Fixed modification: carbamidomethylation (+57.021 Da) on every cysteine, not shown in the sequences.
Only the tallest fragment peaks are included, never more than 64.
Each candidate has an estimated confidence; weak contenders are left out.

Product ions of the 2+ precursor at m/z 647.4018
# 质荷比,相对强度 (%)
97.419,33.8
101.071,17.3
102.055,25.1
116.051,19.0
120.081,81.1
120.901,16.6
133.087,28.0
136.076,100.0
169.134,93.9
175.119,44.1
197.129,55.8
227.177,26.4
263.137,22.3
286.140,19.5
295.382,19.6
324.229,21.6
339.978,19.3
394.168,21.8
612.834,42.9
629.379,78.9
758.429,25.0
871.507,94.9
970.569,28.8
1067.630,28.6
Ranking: {"LLPVLEPILMR": "99%"}
PTMs: none | Formula: C61H108N14O14S | Intensity explained: 39% | Bond coverage: 6 of 10 | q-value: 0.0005 | Neutral mass: 1292.789 Da | Order not fixed by the main ion series: P7-M10
Annotated peaks: 175.119 = y1 | 629.379 = y5 | 758.429 = y6 | 871.507 = y7 | 970.569 = y8 | 1067.630 = y9 | 227.177 = b2 | 324.229 = b3 | 102.055 = Imm-E

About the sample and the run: Digestion of the proteins employed trypsin. Recorded with HCD fragmentation (instrument: Q Exactive).